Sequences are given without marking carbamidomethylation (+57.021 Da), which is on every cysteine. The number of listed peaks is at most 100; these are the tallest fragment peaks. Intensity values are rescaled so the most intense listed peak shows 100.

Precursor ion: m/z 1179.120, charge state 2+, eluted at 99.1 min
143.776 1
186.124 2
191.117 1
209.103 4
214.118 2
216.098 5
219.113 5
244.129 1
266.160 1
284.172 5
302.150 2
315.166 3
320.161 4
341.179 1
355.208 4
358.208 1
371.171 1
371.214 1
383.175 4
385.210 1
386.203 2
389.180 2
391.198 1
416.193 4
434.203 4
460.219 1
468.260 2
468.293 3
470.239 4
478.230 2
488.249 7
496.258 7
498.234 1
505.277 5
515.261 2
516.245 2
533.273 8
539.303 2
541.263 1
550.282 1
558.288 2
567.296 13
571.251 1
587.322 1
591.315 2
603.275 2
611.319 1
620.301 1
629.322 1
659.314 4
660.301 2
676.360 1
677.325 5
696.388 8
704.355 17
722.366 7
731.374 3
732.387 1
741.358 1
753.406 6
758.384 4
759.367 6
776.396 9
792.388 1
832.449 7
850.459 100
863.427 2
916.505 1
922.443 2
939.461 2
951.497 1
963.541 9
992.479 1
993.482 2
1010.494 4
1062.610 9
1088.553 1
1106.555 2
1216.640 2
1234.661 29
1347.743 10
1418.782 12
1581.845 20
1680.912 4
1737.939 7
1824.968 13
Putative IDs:
* FATNVSGVYAIGDVIPGPMLAHK (confidence 99%)
Modified residues: none
Chemical formula: C108H169N27O30S
Backbone bonds with an ion: 18 of 22
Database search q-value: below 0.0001
Protein: dihydrolipoyl dehydrogenase (KK1_025543, A0A151SCV7)
Precursor neutral mass: 2356.225 Da
Residues whose order the peaks leave open: F1-A2, G12-D13, P18-M19, H22-K23
Interpreted peaks:
- internal NV-CO, 186.12
- a2, 191.12
- internal AH, 209.10
- internal NV, 214.12
- internal TN, 216.10
- b2, 219.11
- internal VSG, 244.13
- y2-H2O, 266.16
- y2, 284.17
- b3-H2O, 302.15
- internal TNV, 315.17
- b3, 320.16
- y3, 355.21
- internal PGPM, 383.18
- internal IGDV, 385.21
- internal ATNV, 386.20
- internal GVYA, 391.20
- b4-H2O, 416.19
- b4, 434.20
- y4, 468.29
- internal PGPML, 496.26
- a5, 505.28
- b5-H2O, 515.26
- b5-NH3, 516.25
- b5, 533.27
- internal PMLAH, 550.28
- internal PGPMLA, 567.30
- b6-NH3, 603.28
- b6, 620.30
- b7-H2O, 659.31
- b7-NH3, 660.30
- b7, 677.33
- y6, 696.39
- y7, 753.41
- b8-H2O, 758.38
- b8-NH3, 759.37
- b8, 776.40
- y16-NH3^2+, 832.45
- y8, 850.46
- b9, 939.46
- y9, 963.54
- b10-H2O, 992.48
- b10-H2O isotope, 993.48
- b10, 1010.49
- y10, 1062.61
- b11-NH3, 1106.56
- y12-H2O, 1216.64
- y12, 1234.66
- y13, 1347.74
- y14, 1418.78
- y15, 1581.85
- y16, 1680.91
- y17, 1737.94
- y18, 1824.97

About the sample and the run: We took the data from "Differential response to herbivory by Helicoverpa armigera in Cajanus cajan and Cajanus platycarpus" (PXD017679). The sample comes from Cajanus cajan. Sample details: material: leaf. Enzymatic digestion was performed using trypsin. The instrument in this experiment was Q Exactive HF.